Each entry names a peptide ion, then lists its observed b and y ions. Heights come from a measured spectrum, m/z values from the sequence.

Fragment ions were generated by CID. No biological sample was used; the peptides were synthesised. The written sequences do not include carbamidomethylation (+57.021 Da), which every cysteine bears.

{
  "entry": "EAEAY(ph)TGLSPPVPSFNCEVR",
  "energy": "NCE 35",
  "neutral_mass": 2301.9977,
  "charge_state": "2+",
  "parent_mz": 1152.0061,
  "ms2": [[1301.631, 100, "y11"], [1008.457, 84, "y8"], [1002.382, 32, "b9"], [1388.663, 30, "y12"], [1295.556, 23, "b12"], [1087.485, 18, "y19(2+)"], [915.350, 12, "b8"], [1107.525, 7, "y9"], [1558.768, 7, "y14"], [830.412, 4, "y15(2+)"], [1204.578, 4, "y10"], [1659.816, 4, "y15"], [677.304, 3, "y5"], [824.372, 3, "y6"], [987.445, 3, "y17(2+)"], [1099.434, 3, "b10"], [644.196, 2, "b5"], [745.244, 2, "b6"], [911.404, 2, "y7"], [951.926, 2, "y16(2+)"], [1051.966, 2, "y18(2+)"], [1196.487, 2, "b11"], [1501.747, 2, "y13"], [563.261, 1, "y4"], [779.888, 1, "y14(2+)"], [802.266, 1, "b7"], [1392.608, 1, "b13"], [1740.752, 1, "b16"]]
}

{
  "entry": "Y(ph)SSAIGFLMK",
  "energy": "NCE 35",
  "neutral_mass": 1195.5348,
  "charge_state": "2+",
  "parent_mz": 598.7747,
  "ms2": [[708.411, 100, "y6"], [391.237, 87, "y3"], [1050.437, 83, "b9"], [866.480, 77, "y8"], [806.312, 68, "b7"], [538.306, 57, "y4"], [489.138, 56, "b4"], [331.069, 55, "b2"], [779.448, 52, "y7"], [278.153, 47, "y2"], [919.396, 44, "b8"], [433.744, 40, "y8(2+)"], [418.101, 38, "b3"], [354.709, 28, "y6(2+)"], [659.244, 24, "b6"], [953.512, 17, "y9"], [477.260, 16, "y9(2+)"], [390.228, 15, "y7(2+)"], [595.327, 5, "y5"], [298.167, 4, "y5(2+)"]]
}

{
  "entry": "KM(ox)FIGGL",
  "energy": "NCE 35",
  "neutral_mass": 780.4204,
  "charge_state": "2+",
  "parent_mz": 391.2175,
  "ms2": [[536.290, 100, "b4"], [650.333, 78, "b6"], [246.145, 52, "y3"], [593.312, 50, "b5"], [359.229, 46, "y4"], [132.102, 31, "y1"], [189.123, 31, "y2"], [423.206, 22, "b3"], [506.297, 12, "y5"], [276.138, 10, "b2"], [325.670, 7, "b6(2+)"]]
}

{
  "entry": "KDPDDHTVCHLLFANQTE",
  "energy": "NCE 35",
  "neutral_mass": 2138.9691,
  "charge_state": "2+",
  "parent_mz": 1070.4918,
  "ms2": [[948.931, 100, "y16(2+)"], [946.441, 25, "b16(2+)"], [1431.669, 25, "b12"], [1569.748, 24, "y13"], [996.965, 18, "b17(2+)"], [571.236, 17, "b5"], [1318.584, 16, "b11"], [1432.689, 15, "y12"], [1232.573, 14, "y10"], [1578.737, 14, "b13"], [1006.444, 12, "y17(2+)"], [825.391, 11, "b14(2+)"], [908.411, 11, "b8"], [1649.774, 11, "b14"], [709.315, 10, "y6"], [1684.775, 9, "y14"], [1205.500, 8, "b10"], [456.209, 7, "b4"], [822.399, 7, "y7"], [882.412, 7, "b15(2+)"], [562.247, 5, "y5"], [1331.641, 5, "y11"], [789.872, 4, "b13(2+)"], [842.891, 4, "y14(2+)"], [935.483, 4, "y8"], [491.210, 3, "y4"], [708.295, 3, "b6"], [809.342, 3, "b7"], [1763.817, 3, "b15"], [716.848, 2, "y12(2+)"], [785.378, 2, "y13(2+)"], [900.404, 2, "y15(2+)"], [1896.854, 2, "y16"], [377.167, 1, "y3"]]
}

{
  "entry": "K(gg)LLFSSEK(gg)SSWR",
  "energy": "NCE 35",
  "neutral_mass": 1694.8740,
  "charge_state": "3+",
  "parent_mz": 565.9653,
  "ms2": [[535.262, 100, "y4"], [614.291, 40, "y9(2+)"], [670.833, 40, "y10(2+)"], [389.204, 29, "y5(2+)"], [448.230, 28, "y3"], [469.313, 28, "b3"], [616.382, 28, "b4"], [540.757, 25, "y8(2+)"], [727.375, 22, "y11(2+)"], [777.400, 22, "y5"], [581.317, 20, "b8(2+)"], [356.229, 18, "b2"], [703.414, 17, "b5"], [497.241, 16, "y7(2+)"], [919.488, 14, "b7"], [361.198, 13, "y2"], [624.833, 13, "b9(2+)"], [790.446, 12, "b6"], [453.725, 11, "y6(2+)"], [668.349, 9, "b10(2+)"], [761.388, 7, "b11(2+)"], [175.119, 6, "y1"], [460.248, 6, "b7(2+)"], [906.443, 5, "y6"], [235.160, 2, "b3(2+)"], [352.211, 2, "b5(2+)"], [395.727, 2, "b6(2+)"], [993.475, 2, "y7"], [1080.507, 2, "y8"], [224.619, 1, "y3(2+)"]]
}

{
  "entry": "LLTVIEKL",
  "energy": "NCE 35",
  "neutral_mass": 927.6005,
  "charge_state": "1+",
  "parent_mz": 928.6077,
  "ms2": [[797.513, 100, "b7"], [669.418, 23, "b6"], [427.292, 21, "b4"], [815.524, 20, "y7"], [540.376, 17, "b5"], [502.324, 15, "y4"], [702.440, 12, "y6"], [389.239, 6, "y3"], [601.392, 6, "y5"], [328.223, 4, "b3"]]
}

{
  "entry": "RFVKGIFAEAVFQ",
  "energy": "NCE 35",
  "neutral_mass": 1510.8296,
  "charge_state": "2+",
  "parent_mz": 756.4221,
  "ms2": [[1218.699, 100, "b11"], [683.388, 84, "b12(2+)"], [609.853, 55, "b11(2+)"], [701.446, 45, "b6"], [294.145, 43, "y2"], [1048.594, 37, "b9"], [848.514, 32, "b7"], [403.245, 28, "b3"], [531.340, 28, "b4"], [1119.631, 28, "b10"], [560.319, 27, "b10(2+)"], [919.551, 21, "b8"], [664.330, 16, "y6"], [1365.768, 15, "b12"], [524.801, 14, "b9(2+)"], [588.362, 9, "b5"], [811.398, 9, "y7"], [1109.599, 8, "y10"], [464.250, 6, "y4"], [593.293, 6, "y5"], [604.837, 6, "y11(2+)"], [678.372, 6, "y12(2+)"], [393.213, 5, "y3"], [981.504, 5, "y9"], [304.177, 4, "b2"], [460.279, 4, "b8(2+)"], [424.761, 3, "b7(2+)"], [555.303, 3, "y10(2+)"], [924.483, 2, "y8"], [1355.736, 2, "y12"]]
}

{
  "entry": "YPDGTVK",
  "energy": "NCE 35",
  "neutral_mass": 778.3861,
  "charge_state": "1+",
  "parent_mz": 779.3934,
  "ms2": [[404.250, 100, "y4"], [633.288, 73, "b6"], [519.277, 42, "y5"], [616.330, 31, "y6"], [534.219, 18, "b5"], [433.172, 9, "b4"], [376.150, 8, "b3"], [347.229, 5, "y3"], [246.181, 3, "y2"], [261.123, 2, "b2"]]
}

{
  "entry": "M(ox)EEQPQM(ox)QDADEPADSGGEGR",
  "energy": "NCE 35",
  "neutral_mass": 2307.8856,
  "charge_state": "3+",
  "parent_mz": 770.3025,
  "ms2": [[845.375, 100, "y9"], [534.186, 78, "b4"], [888.360, 73, "y17(2+)"], [423.191, 70, "y9(2+)"], [677.285, 25, "y7"], [1464.525, 24, "b12"], [562.258, 21, "y6"], [748.322, 20, "y8"], [702.287, 19, "y14(2+)"], [759.298, 17, "b6"], [906.333, 16, "b7"], [974.417, 16, "y10"], [475.226, 14, "y5"], [1089.444, 14, "y11"], [638.258, 9, "y13(2+)"], [1034.392, 9, "b8"], [406.128, 8, "b3"], [1149.419, 8, "b9"], [418.204, 7, "y4"], [487.712, 6, "y10(2+)"], [1220.456, 6, "b10"], [1335.483, 6, "b11"], [277.085, 5, "b2"], [580.744, 5, "y12(2+)"], [952.390, 5, "y18(2+)"], [232.140, 3, "y2"], [545.226, 3, "y11(2+)"], [1160.481, 3, "y12"], [361.183, 2, "y3"], [374.665, 2, "y8(2+)"], [631.239, 2, "b5"], [839.834, 2, "y16(2+)"], [1275.508, 2, "y13"], [339.146, 1, "y7(2+)"]]
}